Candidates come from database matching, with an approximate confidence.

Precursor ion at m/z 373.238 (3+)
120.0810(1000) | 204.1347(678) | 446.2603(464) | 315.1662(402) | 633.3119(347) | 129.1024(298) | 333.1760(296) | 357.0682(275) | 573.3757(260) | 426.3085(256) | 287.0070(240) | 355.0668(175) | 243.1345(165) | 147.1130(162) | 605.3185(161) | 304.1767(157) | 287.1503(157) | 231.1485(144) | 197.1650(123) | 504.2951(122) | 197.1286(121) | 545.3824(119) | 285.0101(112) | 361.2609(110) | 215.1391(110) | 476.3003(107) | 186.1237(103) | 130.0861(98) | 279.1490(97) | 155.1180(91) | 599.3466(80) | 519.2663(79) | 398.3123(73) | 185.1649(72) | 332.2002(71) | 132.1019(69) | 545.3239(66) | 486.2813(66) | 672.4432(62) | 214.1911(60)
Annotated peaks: 120.0810 -> imm. F | 129.1024 -> y1-H2O | 130.0861 -> y1-NH3 | 147.1130 -> y1 | 186.1237 -> y2-H2O | 204.1347 -> y2 | 214.1911 -> a2 | 215.1391 -> LE-CO internal | 243.1345 -> LE internal | 315.1662 -> y3-H2O | 333.1760 -> y3 | 398.3123 -> a4 | 426.3085 -> b4 | 446.2603 -> y4 | 545.3239 -> y5 | 545.3824 -> a5 | 573.3757 -> b5 | 672.4432 -> b6
ID: KIIAFVLEGK
Estimated probability: 0.99
Explained intensity: 61% | Bond coverage: 6 of 9 | Protein: Trans-Golgi network integral membrane protein 2 (TGOLN2, O43493) | Position in protein: 408-417

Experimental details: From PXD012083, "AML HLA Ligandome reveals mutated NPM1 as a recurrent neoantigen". The sample comes from Homo sapiens. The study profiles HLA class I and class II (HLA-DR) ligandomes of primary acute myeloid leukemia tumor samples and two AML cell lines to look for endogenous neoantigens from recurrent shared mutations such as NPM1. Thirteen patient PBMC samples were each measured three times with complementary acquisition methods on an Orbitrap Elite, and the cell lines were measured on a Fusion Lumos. The sample: clinical group: acute myeloid leukemia; extract: HLA-bound peptides (immunoprecipitation). Enzyme field: none; sample not digested. Dissociation method: HCD.